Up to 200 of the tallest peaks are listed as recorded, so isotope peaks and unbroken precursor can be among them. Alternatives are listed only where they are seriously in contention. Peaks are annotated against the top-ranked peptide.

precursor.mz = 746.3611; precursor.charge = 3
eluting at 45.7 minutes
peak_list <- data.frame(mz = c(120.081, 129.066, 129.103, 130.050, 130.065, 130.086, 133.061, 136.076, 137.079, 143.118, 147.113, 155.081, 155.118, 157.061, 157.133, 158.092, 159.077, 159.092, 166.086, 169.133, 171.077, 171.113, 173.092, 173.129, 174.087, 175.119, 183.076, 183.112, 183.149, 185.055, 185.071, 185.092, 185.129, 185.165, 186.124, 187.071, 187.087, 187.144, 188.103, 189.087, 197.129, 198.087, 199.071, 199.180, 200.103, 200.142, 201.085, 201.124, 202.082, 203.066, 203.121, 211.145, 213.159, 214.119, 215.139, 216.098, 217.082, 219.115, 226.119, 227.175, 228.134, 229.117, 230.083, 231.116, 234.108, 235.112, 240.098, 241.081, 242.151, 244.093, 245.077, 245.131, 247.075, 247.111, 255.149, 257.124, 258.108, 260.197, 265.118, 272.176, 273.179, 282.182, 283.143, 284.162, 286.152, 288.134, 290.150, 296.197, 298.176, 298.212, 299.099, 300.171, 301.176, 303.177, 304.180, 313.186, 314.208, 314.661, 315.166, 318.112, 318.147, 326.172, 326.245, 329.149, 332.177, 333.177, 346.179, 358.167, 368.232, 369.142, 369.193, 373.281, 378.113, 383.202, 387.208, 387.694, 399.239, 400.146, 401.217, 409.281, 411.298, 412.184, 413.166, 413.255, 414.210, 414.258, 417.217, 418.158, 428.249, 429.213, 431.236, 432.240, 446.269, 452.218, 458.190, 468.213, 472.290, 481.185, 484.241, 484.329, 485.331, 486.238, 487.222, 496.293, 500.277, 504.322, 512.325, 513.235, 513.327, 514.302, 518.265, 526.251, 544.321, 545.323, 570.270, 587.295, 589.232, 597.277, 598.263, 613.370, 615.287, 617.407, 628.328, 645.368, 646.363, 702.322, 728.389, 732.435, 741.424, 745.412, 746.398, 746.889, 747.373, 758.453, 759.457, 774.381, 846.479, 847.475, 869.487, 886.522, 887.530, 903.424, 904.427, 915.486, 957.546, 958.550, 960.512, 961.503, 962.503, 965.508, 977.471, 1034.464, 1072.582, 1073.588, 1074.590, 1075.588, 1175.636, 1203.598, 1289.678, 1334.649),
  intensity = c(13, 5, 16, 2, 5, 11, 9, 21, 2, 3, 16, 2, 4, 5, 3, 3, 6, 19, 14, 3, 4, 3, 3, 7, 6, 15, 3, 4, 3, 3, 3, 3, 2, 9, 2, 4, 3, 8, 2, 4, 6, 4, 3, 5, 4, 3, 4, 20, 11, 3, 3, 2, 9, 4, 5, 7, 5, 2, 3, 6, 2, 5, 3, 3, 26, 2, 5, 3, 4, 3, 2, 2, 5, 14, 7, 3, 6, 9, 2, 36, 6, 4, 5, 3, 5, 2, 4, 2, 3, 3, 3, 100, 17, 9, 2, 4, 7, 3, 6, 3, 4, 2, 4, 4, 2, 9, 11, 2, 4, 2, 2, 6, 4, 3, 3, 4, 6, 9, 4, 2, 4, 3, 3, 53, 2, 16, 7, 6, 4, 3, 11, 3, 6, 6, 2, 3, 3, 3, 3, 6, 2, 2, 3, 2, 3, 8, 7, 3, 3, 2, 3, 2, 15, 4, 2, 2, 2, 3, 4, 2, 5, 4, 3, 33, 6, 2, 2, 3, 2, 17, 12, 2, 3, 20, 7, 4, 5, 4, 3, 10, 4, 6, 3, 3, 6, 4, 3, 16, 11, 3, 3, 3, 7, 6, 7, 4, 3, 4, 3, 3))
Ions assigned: 175.119 = y1; 303.177 = y2; 431.236 = y3; 544.321 = y4; 645.368 = y5; 758.453 = y6; 957.546 = y8; 1072.582 = y9; 1334.649 = y11; 247.111 = b2; 346.179 = b3; 417.217 = b4; 518.265 = b5; 774.381 = b7; 903.424 = b8; 1034.464 = b9; 158.092 = y1-NH3; 286.152 = y2-NH3; 414.210 = y3-NH3; 741.424 = y6-NH3; 869.487 = y7-NH3; 183.112 = b2-CH4SO; 282.182 = b3-CH4SO; 219.115 = a2; 304.180 = y2 M+1; 432.240 = y3 M+1; 545.323 = y4 M+1; 759.457 = y6 M+1; 904.427 = b8 M+1; 958.550 = y8 M+1; 1073.588 = y9 M+1; 1074.590 = y9 M+2; 1075.588 = y9 M+3
Potential peptides:
#1 VM(ox)VATQQEMMDAQLTLQQR: firm
Elemental formula: C91H157N27O32S3; Monoisotopic mass: 2236.0650 Da; Explained intensity: 18%; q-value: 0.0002; Taxon: Mus musculus; Neutral mass: 2236.061 Da; Order taken from the database: V1-M2, A12-Q13

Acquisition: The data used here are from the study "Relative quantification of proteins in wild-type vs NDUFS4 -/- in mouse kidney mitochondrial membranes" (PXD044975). organism=Mus musculus. The digesting enzyme was trypsin. The peptide ions were fragmented by HCD; the mass spectrometer was Q Exactive HF.